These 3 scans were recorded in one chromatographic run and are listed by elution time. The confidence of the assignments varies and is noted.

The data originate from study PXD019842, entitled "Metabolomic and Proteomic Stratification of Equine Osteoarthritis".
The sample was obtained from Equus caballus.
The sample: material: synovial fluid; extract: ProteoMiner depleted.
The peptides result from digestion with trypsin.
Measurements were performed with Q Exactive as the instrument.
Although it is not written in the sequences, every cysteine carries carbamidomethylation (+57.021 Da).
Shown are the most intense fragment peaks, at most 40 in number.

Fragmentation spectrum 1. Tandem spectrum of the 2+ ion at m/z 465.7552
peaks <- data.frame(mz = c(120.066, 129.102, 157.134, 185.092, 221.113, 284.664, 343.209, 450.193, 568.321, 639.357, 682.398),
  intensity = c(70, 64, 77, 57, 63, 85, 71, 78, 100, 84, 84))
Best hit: RSVPQAATT
Conf.: 99%
Intensity explained: 57% | Source protein: Carboxypeptidase N catalytic chain (CPN1, F6WZA8) | Precursor neutral mass: 929.496 Da
Labelled peaks: b5 (568.321), b5(2+) (284.664), b6 (639.357), b3 (343.209), y1 (120.066), y2 (221.113)

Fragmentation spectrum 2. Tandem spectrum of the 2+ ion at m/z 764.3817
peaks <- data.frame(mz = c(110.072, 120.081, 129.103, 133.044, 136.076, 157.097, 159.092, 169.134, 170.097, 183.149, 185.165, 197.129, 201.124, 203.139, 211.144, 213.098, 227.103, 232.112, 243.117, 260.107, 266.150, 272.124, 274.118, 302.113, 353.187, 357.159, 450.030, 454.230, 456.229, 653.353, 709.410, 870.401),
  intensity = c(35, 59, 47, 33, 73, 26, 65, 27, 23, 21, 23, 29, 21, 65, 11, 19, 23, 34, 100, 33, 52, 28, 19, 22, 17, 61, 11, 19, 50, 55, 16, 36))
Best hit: GVDWSDPLPVCVIA
Conf.: 65%
Other candidates: something unlisted 35%
Precursor neutral mass: 1526.749 Da
Labelled peaks: y2 (203.139), imm. W (159.092), internal PVC (357.159), internal PVCV (456.229), a2 (129.103), b8 (870.401), imm. C(cam) (133.044), b3 (272.124), b2 (157.097)

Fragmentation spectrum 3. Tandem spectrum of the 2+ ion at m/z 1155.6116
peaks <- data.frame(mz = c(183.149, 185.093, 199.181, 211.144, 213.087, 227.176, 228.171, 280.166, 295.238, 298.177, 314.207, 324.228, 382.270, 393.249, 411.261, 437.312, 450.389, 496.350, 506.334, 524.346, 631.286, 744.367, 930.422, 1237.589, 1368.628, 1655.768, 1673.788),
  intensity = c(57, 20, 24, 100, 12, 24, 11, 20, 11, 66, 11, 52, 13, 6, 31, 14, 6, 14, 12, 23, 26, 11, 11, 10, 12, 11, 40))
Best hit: LLSPLLPDSLTTWEIHGMSLS
Conf.: 90%
Intensity explained: 57% | Source protein: C4a anaphylatoxin (LOC100059239, A0A9L0R7H5) | Precursor neutral mass: 2309.209 Da
Labelled peaks: internal LSP (298.177), internal PLL (324.228), y15 (1673.788), b4 (411.261), y6 (631.286), a2 (199.181), b2 (227.176), b5 (524.346), internal LSP-H2O (280.166), a5 (496.350), b5-H2O (506.334), y7 (744.367), b3 (314.207), y15-H2O (1655.768), b4-H2O (393.249)